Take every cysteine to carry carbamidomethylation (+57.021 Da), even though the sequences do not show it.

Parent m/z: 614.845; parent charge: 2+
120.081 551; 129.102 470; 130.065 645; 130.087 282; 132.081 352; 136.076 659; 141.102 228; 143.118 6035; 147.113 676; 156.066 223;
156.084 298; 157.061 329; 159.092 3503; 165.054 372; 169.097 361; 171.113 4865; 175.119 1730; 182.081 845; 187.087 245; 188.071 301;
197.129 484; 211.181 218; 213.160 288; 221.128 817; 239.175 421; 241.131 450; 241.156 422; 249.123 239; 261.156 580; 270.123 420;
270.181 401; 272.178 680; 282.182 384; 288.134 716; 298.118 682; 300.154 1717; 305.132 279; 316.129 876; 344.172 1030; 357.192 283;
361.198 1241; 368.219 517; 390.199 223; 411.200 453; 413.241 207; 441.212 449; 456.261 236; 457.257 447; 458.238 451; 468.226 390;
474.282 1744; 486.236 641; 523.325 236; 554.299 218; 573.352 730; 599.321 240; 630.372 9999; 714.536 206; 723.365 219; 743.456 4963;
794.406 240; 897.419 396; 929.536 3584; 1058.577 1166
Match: GLEWLGVIWR
Estimated probability: 0.99
Elemental formula: C60H89N15O13 | Theoretical neutral mass: 1227.6764 Da | Bonds covered: 8 of 9 | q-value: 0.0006 | Precursor neutral mass: 1227.675 Da | Order not fixed by the main ion series: G1-L2
Annotation:
120.081 551 (n/a); 129.102 470 (n/a); 130.065 645 (n/a); 130.087 282 (n/a); 132.081 352 (n/a); 136.076 659 (n/a); 141.102 228 (n/a); 143.118 6035 (a2); 147.113 676 (n/a); 156.066 223 (n/a);
156.084 298 (n/a); 157.061 329 (n/a); 159.092 3503 (imm. W); 165.054 372 (n/a); 169.097 361 (n/a); 171.113 4865 (b2); 175.119 1730 (y1); 182.081 845 (n/a); 187.087 245 (n/a); 188.071 301 (n/a);
197.129 484 (n/a); 211.181 218 (n/a); 213.160 288 (int(VI)); 221.128 817 (n/a); 239.175 421 (n/a); 241.131 450 (n/a); 241.156 422 (n/a); 249.123 239 (n/a); 261.156 580 (n/a); 270.123 420 (n/a);
270.181 401 (int(LGV)); 272.178 680 (n/a); 282.182 384 (n/a); 288.134 716 (int(EW-CO)); 298.118 682 (int(EW-H2O)); 300.154 1717 (b3); 305.132 279 (n/a); 316.129 876 (int(EW)); 344.172 1030 (y2-NH3); 357.192 283 (int(WLG));
361.198 1241 (y2); 368.219 517 (n/a); 390.199 223 (n/a); 411.200 453 (n/a); 413.241 207 (n/a); 441.212 449 (n/a); 456.261 236 (int(WLGV)); 457.257 447 (y3-NH3); 458.238 451 (a4); 468.226 390 (b4-H2O);
474.282 1744 (y3); 486.236 641 (b4); 523.325 236 (n/a); 554.299 218 (n/a); 573.352 730 (y4); 599.321 240 (b5); 630.372 9999 (y5); 714.536 206 (n/a); 723.365 219 (n/a); 743.456 4963 (y6);
794.406 240 (n/a); 897.419 396 (n/a); 929.536 3584 (y7); 1058.577 1166 (y8)

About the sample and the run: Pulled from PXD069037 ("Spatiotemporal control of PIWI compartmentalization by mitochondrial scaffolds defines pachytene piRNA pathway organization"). Source organism: Mus musculus. Sample conditions: material: testis; genotype: wild type; time: adult; extract: immunoprecipitate. The peptides come from proteins digested with trypsin. Instrument used: Q Exactive. The peak lists were processed by MaxQuant, which moves fragments of known charge to their 1+ m/z.